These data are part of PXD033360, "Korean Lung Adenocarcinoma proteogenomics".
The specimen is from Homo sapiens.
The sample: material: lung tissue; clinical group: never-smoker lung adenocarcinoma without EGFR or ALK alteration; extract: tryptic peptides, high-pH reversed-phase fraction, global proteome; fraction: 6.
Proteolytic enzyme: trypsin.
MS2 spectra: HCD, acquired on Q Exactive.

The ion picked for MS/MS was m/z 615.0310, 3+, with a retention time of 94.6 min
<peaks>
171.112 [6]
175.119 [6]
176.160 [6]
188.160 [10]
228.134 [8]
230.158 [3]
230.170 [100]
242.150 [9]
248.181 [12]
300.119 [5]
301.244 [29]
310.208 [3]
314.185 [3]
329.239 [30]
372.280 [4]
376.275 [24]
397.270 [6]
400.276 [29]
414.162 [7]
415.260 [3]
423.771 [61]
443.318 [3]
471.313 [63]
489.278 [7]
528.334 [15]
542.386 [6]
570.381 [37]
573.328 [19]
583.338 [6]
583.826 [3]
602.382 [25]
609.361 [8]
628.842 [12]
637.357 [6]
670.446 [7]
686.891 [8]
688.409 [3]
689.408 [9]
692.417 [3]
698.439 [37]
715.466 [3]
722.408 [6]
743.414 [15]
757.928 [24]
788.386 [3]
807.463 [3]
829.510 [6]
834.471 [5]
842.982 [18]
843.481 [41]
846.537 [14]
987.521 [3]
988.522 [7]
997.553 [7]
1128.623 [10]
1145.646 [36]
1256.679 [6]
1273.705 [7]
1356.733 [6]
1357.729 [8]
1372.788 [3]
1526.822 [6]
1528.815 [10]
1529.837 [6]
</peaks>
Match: (tmt)-VAAVQPSDNISRK(tmt)
Certainty: 99%
Mods: a TMT 6/10/11-plex tag on the N-terminus and a TMT 6/10/11-plex tag on K13
Molecular formula: C74[13C]8H141N21[15N]2O24
Calculated monoisotopic mass: 1842.0729 Da
Error: -0.9 ppm
Backbone bonds with an ion: 8 of 12
Neutral mass: 1842.071 Da
Stretches of unproven order: P6-D8, N9-I10, S11-R12
Assigned peaks:
<peaks>
171.112 [6] = internal AV
175.119 [6] = ?
176.160 [6] = ?
188.160 [10] = ?
228.134 [8] = internal VQ
230.158 [3] = ?
230.170 [100] = tag ion
242.150 [9] = internal AAV
248.181 [12] = ?
300.119 [5] = internal PSD
301.244 [29] = a1
310.208 [3] = y3(2+)
314.185 [3] = ?
329.239 [30] = b1
372.280 [4] = a2
376.275 [24] = y1
397.270 [6] = ?
400.276 [29] = b2
414.162 [7] = internal PSDN
415.260 [3] = y5-NH3(2+)
423.771 [61] = y5(2+)
443.318 [3] = a3
471.313 [63] = b3
489.278 [7] = ?
528.334 [15] = ?
542.386 [6] = a4
570.381 [37] = b4
573.328 [19] = y8(2+)
583.338 [6] = ?
583.826 [3] = ?
602.382 [25] = y3-NH3
609.361 [8] = parent-NH3(3+)
628.842 [12] = y9-NH3(2+)
637.357 [6] = y9(2+)
670.446 [7] = a5
686.891 [8] = y10(2+)
688.409 [3] = ?
689.408 [9] = ?
692.417 [3] = ?
698.439 [37] = b5
715.466 [3] = y4-NH3
722.408 [6] = y11(2+)
743.414 [15] = ?
757.928 [24] = y12(2+)
788.386 [3] = ?
807.463 [3] = ?
829.510 [6] = y5-NH3
834.471 [5] = ?
842.982 [18] = ?
843.481 [41] = ?
846.537 [14] = y5
987.521 [3] = ?
988.522 [7] = ?
997.553 [7] = b8
1128.623 [10] = y8-NH3
1145.646 [36] = y8
1256.679 [6] = y9-NH3
1273.705 [7] = y9
1356.733 [6] = ?
1357.729 [8] = ?
1372.788 [3] = ?
1526.822 [6] = ?
1528.815 [10] = ?
1529.837 [6] = ?
</peaks>